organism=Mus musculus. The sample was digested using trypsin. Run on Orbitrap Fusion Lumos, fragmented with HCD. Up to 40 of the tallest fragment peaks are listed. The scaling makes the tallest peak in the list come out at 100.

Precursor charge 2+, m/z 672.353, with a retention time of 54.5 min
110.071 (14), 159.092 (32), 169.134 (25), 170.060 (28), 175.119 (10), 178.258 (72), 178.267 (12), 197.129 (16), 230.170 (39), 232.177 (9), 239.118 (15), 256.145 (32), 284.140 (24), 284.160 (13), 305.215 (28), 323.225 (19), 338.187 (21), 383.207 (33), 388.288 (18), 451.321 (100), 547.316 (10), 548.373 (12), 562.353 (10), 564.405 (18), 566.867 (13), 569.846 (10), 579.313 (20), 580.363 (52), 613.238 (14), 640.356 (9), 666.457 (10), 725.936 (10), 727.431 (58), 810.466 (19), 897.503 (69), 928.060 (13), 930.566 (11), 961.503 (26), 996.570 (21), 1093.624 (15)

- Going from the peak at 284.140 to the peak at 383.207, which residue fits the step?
  For a gap of 99.067, the match is valine (V), with residue mass 99.068.

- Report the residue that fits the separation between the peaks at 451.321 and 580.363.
  Delta = 129.042; match: glutamate (E) (residue mass 129.043).

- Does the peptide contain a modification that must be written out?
  Yes, specifically oxidation on M5 and a TMTpro tag on K8.

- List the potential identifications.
  WPVSM(+15.99)FEK(+304.21) (firm)

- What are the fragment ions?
  m/z 451.32: y(1)
m/z 580.36: y(2)
m/z 727.43: y(3)
m/z 961.50: y(5)
m/z 579.31: y(7)^2+
m/z 284.14: b(2)
m/z 383.21: b(3)
m/z 562.35: y(2)-H2O
m/z 810.47: y(4)-CH4SO
m/z 897.50: y(5)-CH4SO
m/z 996.57: y(6)-CH4SO
m/z 1093.62: y(7)-CH4SO
m/z 547.32: y(7)-CH4SO^2+
m/z 256.15: a(2)
m/z 640.36: precursor-CH4SO^2+
m/z 284.16: int. PVS
m/z 159.09: Imm-W
m/z 305.22: intact tag

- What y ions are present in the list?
  y1, y2, y3, y5 and y7.

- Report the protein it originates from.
  Glycogen phosphorylase, brain form (Pygb, Q8CI94), residues 388 to 395.

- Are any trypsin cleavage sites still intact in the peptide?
  Zero.